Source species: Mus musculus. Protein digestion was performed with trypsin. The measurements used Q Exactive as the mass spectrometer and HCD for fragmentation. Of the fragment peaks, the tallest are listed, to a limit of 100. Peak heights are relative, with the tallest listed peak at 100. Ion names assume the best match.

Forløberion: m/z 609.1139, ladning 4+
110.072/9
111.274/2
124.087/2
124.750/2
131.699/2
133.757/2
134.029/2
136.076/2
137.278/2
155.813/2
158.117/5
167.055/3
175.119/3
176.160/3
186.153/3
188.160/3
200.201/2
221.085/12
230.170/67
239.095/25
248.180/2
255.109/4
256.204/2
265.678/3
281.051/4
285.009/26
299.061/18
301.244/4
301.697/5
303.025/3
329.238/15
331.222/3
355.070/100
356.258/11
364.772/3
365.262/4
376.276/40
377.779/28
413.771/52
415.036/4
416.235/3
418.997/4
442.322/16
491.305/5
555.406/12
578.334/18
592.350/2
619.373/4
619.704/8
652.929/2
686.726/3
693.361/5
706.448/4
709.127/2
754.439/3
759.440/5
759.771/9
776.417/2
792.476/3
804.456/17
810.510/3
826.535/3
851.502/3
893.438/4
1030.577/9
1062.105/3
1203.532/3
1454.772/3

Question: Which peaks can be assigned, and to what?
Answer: [(376.276, "y1"), (491.305, "y2"), (578.334, "y3"), (693.361, "y4"), (893.438, "y6"), (804.456, "y10++"), (329.238, "b1"), (442.322, "b2"), (555.406, "b3"), (356.258, "b4++"), (826.535, "b5"), (413.771, "b5++"), (619.373, "b12+++"), (686.726, "b14+++"), (301.244, "a1"), (230.170, "tag ion"), (619.704, "b12+++ iso1")]

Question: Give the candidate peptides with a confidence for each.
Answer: [TMT6plex]-VLIRDPFK[TMT6plex]LAEDSDK[TMT6plex]
Confidence: 0.99

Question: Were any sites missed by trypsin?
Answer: The chain stayed uncut after R4 and K8, which makes 2.

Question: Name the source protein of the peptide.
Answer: Arsenite methyltransferase (As3mt, Q91WU5), residues 342 to 356.

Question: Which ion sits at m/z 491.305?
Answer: m/z 491.305 represents y2, namely the last 2 residues (DK), charge 1+.